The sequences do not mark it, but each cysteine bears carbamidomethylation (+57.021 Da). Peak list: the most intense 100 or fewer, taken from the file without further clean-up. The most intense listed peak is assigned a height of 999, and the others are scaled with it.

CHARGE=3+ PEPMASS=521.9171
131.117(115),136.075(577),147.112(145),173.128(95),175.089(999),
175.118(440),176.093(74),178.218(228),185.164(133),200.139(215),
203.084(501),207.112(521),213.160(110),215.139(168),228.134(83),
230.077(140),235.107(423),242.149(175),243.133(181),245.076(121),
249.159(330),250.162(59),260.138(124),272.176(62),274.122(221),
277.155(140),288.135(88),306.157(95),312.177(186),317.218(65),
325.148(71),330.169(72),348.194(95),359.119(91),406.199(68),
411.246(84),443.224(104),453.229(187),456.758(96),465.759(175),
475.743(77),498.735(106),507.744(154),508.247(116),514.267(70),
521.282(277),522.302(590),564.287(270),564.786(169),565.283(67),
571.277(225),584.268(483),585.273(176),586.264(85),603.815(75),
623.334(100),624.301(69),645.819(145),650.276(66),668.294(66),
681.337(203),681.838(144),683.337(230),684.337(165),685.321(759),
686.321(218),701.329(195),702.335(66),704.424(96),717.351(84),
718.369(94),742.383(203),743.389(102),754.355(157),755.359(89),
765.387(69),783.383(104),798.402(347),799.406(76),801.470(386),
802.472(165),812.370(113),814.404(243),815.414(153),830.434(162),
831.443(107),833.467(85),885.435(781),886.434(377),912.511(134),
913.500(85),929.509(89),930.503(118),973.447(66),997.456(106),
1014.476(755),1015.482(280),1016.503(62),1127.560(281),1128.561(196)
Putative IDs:
1. AMAYLESINCVHR 99%
Formula: C66H106N20O20S2; Calculated monoisotopic mass: 1562.7334 Da; Bonds covered: 11 of 12; Organism: Homo sapiens; Observed mass: 1562.729 Da
Fragment annotation: 136.075 imm(Y), 175.089 a2, 175.118 y1, 176.093 a2 13C, 200.139 internal-IN-CO, 203.084 b2, 207.112 internal-AY-CO, 215.139 internal-LE-CO, 228.134 internal-IN, 235.107 internal-AY, 243.133 internal-LE, 249.159 internal-YL-CO, 250.162 internal-YL-CO 13C, 274.122 b3, 277.155 internal-YL, 312.177 y2, 348.194 internal-AYL, 406.199 internal-YLE, 411.246 y3, 443.224 y7²⁺, 498.735 y8-H2O²⁺, 507.744 y8²⁺, 508.247 y8²⁺ 13C, 564.287 y9²⁺, 564.786 y9²⁺ 13C, 565.283 y9²⁺ 13C2, 571.277 y4, 645.819 y10²⁺, 668.294 y5-NH3, 681.337 y11²⁺, 681.838 y11²⁺ 13C, 685.321 y5, 686.321 y5 13C, 798.402 y6, 799.406 y6 13C, 885.435 y7, 886.434 y7 13C, 997.456 y8-NH3, 1014.476 y8, 1015.482 y8 13C, 1127.560 y9, 1128.561 y9 13C

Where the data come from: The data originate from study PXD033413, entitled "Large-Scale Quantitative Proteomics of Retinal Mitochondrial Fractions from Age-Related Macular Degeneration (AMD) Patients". The sample analysed here came from Homo sapiens. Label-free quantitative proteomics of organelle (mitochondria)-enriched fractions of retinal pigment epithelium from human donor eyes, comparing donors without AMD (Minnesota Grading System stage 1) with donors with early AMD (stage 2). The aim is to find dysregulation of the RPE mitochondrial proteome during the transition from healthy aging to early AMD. Sample details: material: retinal pigment epithelium, organelle-enriched fraction; clinical group: early AMD (Minnesota Grading System stage 2). For digestion, trypsin was used. What were the spectra measured on? Orbitrap Fusion Lumos.